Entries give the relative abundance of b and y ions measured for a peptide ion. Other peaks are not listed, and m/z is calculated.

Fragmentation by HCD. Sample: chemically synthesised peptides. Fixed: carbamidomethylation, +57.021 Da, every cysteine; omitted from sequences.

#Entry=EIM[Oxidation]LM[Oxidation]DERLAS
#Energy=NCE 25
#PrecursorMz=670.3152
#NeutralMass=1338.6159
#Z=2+
m/e | abundance | label
106.050 | 9 | y1
177.087 | 28 | y2
243.134 | 24 | b2
290.171 | 9 | y3
390.169 | 50 | b3
446.272 | 31 | y4
475.734 | 12 | y8^2+
503.253 | 10 | b4
525.733 | 33 | b8^2+
549.252 | 100 | y9^2+
575.315 | 31 | y5
582.275 | 55 | b9^2+
605.794 | 9 | y10^2+
617.794 | 50 | b10^2+
650.289 | 7 | b5
690.342 | 76 | y6
765.316 | 3 | b6
837.377 | 71 | y7
894.358 | 2 | b7
950.461 | 71 | y8
1050.459 | 9 | b8
1097.497 | 31 | y9
1163.543 | 5 | b9
//

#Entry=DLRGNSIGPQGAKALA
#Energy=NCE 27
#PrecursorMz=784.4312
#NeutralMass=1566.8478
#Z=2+
m/e | abundance | label
203.139 | 1 | y2
385.219 | 4 | b3
402.271 | 12 | y4
473.308 | 2 | y5
519.770 | 2 | b10^2+
530.330 | 5 | y6
548.281 | 9 | b11^2+
556.284 | 3 | b5
583.799 | 4 | b12^2+
592.325 | 1 | y13^2+
643.316 | 5 | b6
647.847 | 6 | b13^2+
670.376 | 2 | y14^2+
683.365 | 100 | b14^2+
726.918 | 32 | y15^2+
739.907 | 63 | b15^2+
755.441 | 4 | y8
756.400 | 28 | b7
812.462 | 10 | y9
813.421 | 15 | b8
925.547 | 2 | y10
1038.533 | 13 | b10
1095.554 | 6 | b11
1166.591 | 24 | b12
1294.686 | 2 | b13
//

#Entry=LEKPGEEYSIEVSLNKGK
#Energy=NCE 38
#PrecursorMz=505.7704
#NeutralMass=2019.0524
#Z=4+
m/e | abundance | label
147.113 | 6 | y1
204.134 | 20 | y2
280.182 | 4 | y5^2+
323.698 | 11 | y6^2+
332.229 | 30 | y3
371.229 | 2 | b3
373.232 | 8 | y7^2+
392.198 | 1 | b7^2+
413.231 | 2 | y11^3+
437.753 | 4 | y8^2+
446.272 | 47 | y4
473.729 | 1 | b8^2+
494.295 | 1 | y9^2+
517.245 | 7 | b9^2+
525.303 | 3 | b5
537.811 | 3 | y10^2+
559.356 | 31 | y5
619.343 | 3 | y11^2+
636.330 | 3 | y17^3+
646.388 | 100 | y6
654.346 | 7 | b6
745.457 | 43 | y7
783.388 | 14 | b7
825.423 | 9 | y15^2+
874.499 | 33 | y8
946.452 | 6 | b8
1033.484 | 21 | b9
1074.615 | 6 | y10
1146.568 | 3 | b10
1237.679 | 3 | y11
1275.610 | 2 | b11
//

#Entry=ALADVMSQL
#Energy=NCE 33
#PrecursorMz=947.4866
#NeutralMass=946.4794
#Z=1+
m/e | abundance | label
185.128 | 50 | b2
256.166 | 19 | b3
260.160 | 13 | y2
347.193 | 12 | y3
371.193 | 100 | b4
470.261 | 47 | b5
478.233 | 6 | y4
577.301 | 2 | y5
601.301 | 11 | b6
688.333 | 3 | b7
816.392 | 2 | b8
//

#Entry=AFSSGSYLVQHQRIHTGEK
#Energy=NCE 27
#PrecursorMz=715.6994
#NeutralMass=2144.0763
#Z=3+
m/e | abundance | label
147.113 | 2 | y1
219.113 | 22 | b2
306.145 | 5 | b3
434.225 | 4 | y4
553.297 | 3 | y9^2+
571.283 | 4 | y5
617.326 | 3 | y10^2+
666.860 | 5 | y11^2+
723.402 | 7 | y12^2+
804.934 | 12 | y13^2+
848.450 | 12 | y14^2+
876.961 | 27 | y15^2+
912.446 | 2 | b9
920.477 | 32 | y16^2+
963.993 | 100 | y17^2+
1037.527 | 2 | y18^2+
1105.586 | 2 | y9
//

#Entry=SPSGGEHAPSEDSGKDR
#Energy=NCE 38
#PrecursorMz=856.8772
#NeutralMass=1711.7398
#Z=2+
m/e | abundance | label
175.119 | 20 | y1
185.092 | 7 | b2
290.146 | 2 | y2
418.241 | 2 | y3
475.262 | 2 | y4
515.210 | 8 | b6
562.294 | 44 | y5
599.776 | 4 | y11^2+
652.269 | 18 | b7
677.321 | 9 | y6
721.319 | 3 | y14^2+
723.306 | 20 | b8
764.835 | 5 | y15^2+
806.364 | 2 | y7
813.361 | 7 | y16^2+
893.396 | 6 | y8
990.449 | 100 | y9
1061.486 | 34 | y10
1151.460 | 2 | b12
1198.545 | 11 | y11
1528.662 | 2 | y15
//